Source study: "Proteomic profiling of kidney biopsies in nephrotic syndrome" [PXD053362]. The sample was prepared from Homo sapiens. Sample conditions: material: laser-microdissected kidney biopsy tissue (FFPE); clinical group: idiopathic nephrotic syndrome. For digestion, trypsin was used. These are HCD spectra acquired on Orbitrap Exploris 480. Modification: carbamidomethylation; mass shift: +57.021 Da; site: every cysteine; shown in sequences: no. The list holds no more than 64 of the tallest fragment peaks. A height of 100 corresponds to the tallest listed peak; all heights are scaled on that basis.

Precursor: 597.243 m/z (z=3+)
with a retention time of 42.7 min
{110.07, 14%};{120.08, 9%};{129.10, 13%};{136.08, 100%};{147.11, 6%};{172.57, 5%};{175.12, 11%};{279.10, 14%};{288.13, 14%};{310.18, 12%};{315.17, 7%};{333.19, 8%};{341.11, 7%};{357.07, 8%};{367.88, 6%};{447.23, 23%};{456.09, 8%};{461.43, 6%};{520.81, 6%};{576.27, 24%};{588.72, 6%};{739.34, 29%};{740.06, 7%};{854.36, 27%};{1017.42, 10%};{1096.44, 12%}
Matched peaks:
- y1 +R, 175.12
- y3 +TG, 333.19
- y4 +N, 447.23
- y5 +E, 576.27
- y6 +Y, 739.34
- y7 +D, 854.36
- y8 +Y, 1017.42
- b3-H2O, 341.11
- int YD, 279.10
- Imm-Y, 136.08
Likeliest peptide: EDNEEGVYDYENTGR
Confidence: 99%
Modified residues: none
Calculated monoisotopic mass: 1788.7075 Da
Explained intensity: 65%
Backbone bonds with an ion: 7 of 14
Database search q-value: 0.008
Organism: Homo sapiens
Measured neutral mass: 1788.707 Da
Stretches of unproven order: E1-V7, T13-G14